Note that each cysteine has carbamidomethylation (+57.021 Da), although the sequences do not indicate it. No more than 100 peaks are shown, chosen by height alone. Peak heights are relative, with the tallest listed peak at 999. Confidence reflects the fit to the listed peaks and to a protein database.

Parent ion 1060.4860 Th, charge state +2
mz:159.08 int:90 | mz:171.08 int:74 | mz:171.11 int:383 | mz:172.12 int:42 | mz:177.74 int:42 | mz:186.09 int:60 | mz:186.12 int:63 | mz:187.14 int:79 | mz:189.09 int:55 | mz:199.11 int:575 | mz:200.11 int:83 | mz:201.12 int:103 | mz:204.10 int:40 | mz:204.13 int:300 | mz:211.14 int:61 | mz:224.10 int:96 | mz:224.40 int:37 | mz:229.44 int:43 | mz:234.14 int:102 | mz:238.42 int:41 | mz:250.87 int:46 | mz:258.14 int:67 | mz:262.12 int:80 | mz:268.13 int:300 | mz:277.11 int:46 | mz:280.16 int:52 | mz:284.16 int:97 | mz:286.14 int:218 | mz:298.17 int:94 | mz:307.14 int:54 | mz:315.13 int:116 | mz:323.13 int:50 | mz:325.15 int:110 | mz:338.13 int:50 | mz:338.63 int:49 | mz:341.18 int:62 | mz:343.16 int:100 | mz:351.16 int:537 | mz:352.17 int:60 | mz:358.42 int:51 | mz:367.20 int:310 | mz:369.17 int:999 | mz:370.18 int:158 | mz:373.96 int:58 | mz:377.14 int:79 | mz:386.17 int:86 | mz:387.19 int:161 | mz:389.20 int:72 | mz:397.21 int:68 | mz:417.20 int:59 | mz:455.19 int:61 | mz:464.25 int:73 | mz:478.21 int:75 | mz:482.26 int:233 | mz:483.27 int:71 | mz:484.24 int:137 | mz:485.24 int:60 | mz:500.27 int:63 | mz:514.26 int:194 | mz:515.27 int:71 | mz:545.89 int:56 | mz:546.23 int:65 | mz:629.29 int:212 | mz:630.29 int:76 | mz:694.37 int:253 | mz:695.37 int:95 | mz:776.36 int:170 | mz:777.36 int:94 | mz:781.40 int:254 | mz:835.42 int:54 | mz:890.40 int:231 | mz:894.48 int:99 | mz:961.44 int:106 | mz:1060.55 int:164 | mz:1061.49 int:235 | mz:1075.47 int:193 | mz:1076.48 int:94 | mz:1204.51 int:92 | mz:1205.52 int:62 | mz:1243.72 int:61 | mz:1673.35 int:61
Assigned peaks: y2 = 204.13 | y3 = 367.20 | y4 = 514.26 | y5 = 629.29 | y6 = 776.36 | y7 = 890.40 | y8 = 961.44 | y9 = 1075.47 | y10 = 1204.51 | b2 = 199.11 | b3 = 286.14 | b4 = 387.19 | b5 = 500.27 | y2-H2O = 186.12 | b3-H2O = 268.13 | b4-H2O = 369.17 | b5-H2O = 482.26 | a2 = 171.11 | a3 = 258.14 | internal-AS = 159.08 | internal-ST-H2O = 171.08 | internal-NA = 186.09 | internal-ST = 189.09 | internal-LS = 201.12 | internal-NF = 262.12 | internal-ENA = 315.13 | internal-NFD = 377.14 | internal-STLS = 389.20 | internal-LSTD = 417.20 | a2 isotope = 172.12 | b2 isotope = 200.11 | b4-H2O isotope = 370.18 | b5-H2O isotope = 483.27 | y4 isotope = 515.27 | y5 isotope = 630.29 | y6 isotope = 777.36 | y9 isotope = 1076.48 | y10 isotope = 1205.52
Proposed peptides:
  (+26.02)-TASTLSTDIENANFDFYGK - 0.90
Bonds covered: 13 of 18
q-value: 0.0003
Neutral mass: 2118.957 Da

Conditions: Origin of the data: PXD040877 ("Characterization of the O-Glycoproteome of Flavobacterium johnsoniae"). The sample was prepared from Flavobacterium johnsoniae UW101. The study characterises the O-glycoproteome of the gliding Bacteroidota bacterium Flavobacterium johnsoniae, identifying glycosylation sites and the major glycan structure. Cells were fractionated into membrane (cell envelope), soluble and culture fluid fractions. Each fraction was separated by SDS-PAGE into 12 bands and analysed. The sample: strain: UW101; material: soluble fraction; extract: SDS-PAGE gel bands, trypsin digest. For digestion, trypsin was used. Analysis was carried out on Orbitrap Fusion Lumos.